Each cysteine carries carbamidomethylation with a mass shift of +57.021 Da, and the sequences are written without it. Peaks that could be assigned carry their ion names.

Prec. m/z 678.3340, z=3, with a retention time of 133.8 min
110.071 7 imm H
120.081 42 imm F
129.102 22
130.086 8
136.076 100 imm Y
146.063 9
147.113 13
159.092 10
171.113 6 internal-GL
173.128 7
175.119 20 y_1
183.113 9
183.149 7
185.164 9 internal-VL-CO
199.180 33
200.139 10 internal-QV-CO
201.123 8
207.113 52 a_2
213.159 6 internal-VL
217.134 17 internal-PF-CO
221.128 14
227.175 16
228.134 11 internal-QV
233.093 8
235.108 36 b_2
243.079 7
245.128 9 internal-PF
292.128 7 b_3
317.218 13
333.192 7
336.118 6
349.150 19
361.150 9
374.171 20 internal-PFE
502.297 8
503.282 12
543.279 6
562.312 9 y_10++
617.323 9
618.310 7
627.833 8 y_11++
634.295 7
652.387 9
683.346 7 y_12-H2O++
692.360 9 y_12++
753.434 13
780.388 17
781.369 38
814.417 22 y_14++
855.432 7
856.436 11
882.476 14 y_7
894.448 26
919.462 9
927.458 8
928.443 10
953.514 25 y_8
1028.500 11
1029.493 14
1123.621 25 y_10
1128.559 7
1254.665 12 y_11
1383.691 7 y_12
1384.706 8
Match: YAGNPFEMGLAE[Methyl]AH[Oxidation]QVLR
Posterior probability: 40%
Observed mass: 2031.980 Da

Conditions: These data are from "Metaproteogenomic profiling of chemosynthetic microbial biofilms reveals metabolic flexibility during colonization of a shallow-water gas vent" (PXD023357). Sample conditions: organism: microbial mat metagenome (Epsilon- and Gammaproteobacteria); material: filamentous microbial biofilm; setting: shallow-water marine gas vent, about 3 m depth; extract: total protein, Laemmli buffer and urea, in-gel trypsin digest; method: label-free nanoLC-MS/MS, C18, Q Exactive HF, data-dependent acquisition. Cleavage enzyme: trypsin.